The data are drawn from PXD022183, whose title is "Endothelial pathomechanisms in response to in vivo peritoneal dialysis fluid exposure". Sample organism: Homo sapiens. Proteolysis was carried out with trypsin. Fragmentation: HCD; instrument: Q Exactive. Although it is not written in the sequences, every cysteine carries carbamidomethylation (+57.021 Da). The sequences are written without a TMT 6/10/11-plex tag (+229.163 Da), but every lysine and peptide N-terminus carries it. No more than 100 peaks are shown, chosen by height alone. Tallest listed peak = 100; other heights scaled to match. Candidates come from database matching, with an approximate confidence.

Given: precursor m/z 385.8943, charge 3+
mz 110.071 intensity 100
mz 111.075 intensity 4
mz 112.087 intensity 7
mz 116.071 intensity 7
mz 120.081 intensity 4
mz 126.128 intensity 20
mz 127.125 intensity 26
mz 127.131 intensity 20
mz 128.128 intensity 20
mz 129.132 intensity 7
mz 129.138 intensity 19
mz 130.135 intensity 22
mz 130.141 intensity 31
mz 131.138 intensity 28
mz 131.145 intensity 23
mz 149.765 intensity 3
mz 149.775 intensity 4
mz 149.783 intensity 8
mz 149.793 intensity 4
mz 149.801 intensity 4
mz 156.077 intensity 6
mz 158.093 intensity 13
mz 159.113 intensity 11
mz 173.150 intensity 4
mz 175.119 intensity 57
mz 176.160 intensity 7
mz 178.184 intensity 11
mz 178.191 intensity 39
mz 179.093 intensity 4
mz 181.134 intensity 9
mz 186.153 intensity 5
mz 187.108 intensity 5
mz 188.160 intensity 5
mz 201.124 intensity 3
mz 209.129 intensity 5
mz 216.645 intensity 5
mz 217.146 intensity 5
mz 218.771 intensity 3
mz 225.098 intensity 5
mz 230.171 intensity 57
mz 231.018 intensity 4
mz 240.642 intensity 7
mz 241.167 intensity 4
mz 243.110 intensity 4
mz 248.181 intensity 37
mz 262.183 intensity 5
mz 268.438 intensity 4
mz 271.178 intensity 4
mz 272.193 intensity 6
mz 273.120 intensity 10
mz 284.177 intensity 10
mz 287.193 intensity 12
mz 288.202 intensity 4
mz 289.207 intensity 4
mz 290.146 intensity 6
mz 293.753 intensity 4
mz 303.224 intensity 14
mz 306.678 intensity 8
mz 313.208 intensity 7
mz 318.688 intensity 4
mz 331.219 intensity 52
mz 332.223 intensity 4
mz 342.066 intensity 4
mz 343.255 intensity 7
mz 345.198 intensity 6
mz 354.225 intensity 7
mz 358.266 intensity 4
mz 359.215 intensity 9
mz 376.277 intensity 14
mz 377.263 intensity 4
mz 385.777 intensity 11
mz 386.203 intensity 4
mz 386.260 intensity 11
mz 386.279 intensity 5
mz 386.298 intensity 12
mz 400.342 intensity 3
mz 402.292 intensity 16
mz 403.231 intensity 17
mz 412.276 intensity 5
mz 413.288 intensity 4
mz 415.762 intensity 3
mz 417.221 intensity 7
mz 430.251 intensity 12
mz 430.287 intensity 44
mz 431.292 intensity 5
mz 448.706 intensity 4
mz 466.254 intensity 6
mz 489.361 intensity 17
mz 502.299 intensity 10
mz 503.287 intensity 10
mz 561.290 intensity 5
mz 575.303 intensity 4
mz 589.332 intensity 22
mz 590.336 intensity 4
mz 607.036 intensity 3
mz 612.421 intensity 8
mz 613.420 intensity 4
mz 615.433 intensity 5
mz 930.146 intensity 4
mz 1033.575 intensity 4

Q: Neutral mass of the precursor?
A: Multiplying (m/z − 1.00728) by 3 gives a neutral mass of 1154.661 Da.

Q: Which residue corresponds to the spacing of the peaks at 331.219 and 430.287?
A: The two peaks differ by 99.068; this matches valine (V), residue mass 99.068.

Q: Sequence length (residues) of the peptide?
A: The peptide is 8 residues long.

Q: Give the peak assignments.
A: 175.119: y1 | 290.146: y2 | 403.231: y3 | 502.299: y4 | 589.332: y5 | 331.219: b1 | 430.287: b2 | 284.177: b3++ | 158.093: y1-NH3 | 273.120: y2-NH3 | 412.276: b2-H2O | 318.688: b4-H2O++ | 303.224: a1 | 402.292: a2 | 159.113: internal-SV-CO | 187.108: internal-SV | 225.098: internal-HS | 110.071: immonium H | 112.087: immonium R-NH3 | 230.171: intact tag | 126.128: reporter ion | 127.125: reporter ion | 127.131: reporter ion | 128.128: reporter ion | 129.132: reporter ion | 129.138: reporter ion | 130.135: reporter ion | 130.141: reporter ion | 131.138: reporter ion | 131.145: reporter ion | 111.075: immonium H 13C | 332.223: b1 13C | 431.292: b2 13C | 590.336: y5 13C

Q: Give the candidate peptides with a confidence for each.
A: TVHSVIDR [99%]

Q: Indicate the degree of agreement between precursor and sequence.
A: Error 0.0 ppm vs. calculated m/z 385.8943.

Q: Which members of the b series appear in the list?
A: b1, b2 and b3.

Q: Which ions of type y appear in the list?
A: y1, y2, y3, y4 and y5.

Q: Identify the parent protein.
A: Polypeptide N-acetylgalactosaminyltransferase 11 (GALNT11, Q8NCW6), residues 170 to 177.